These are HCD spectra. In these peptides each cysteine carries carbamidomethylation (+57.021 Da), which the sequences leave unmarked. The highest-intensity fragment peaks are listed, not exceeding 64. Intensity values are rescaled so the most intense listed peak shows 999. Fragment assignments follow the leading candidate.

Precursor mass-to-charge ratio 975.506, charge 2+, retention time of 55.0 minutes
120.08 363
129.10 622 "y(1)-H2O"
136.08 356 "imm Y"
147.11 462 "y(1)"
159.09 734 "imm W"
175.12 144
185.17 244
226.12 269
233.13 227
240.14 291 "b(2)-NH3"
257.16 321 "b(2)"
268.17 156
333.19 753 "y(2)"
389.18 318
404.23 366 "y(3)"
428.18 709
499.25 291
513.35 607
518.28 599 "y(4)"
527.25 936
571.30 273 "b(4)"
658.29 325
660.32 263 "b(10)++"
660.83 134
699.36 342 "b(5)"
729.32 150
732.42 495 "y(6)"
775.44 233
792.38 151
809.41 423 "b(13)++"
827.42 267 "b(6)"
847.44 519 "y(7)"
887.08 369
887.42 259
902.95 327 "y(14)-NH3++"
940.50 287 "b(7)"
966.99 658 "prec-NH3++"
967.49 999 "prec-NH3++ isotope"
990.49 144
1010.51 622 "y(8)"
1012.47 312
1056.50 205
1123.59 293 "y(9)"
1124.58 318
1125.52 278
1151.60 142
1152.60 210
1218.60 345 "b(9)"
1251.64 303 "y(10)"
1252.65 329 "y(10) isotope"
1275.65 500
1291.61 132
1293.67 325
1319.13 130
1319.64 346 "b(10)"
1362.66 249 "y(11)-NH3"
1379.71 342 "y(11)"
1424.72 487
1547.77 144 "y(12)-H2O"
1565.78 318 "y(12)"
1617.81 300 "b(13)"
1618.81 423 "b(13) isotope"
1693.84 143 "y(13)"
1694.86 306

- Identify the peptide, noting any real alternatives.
    KQQWQQLYDTLNAWK (0.99)

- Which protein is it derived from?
  Eukaryotic translation initiation factor 3 subunit M (EIF3M, Q7L2H7), residues 344 to 358.

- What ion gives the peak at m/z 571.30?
  The peak at m/z 571.30 is b(4): the first 4 residues (KQQW), charge 1+.

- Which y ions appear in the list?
  y1, y2, y3, y4, y6, y7, y8, y9, y10, y11, y12 and y13.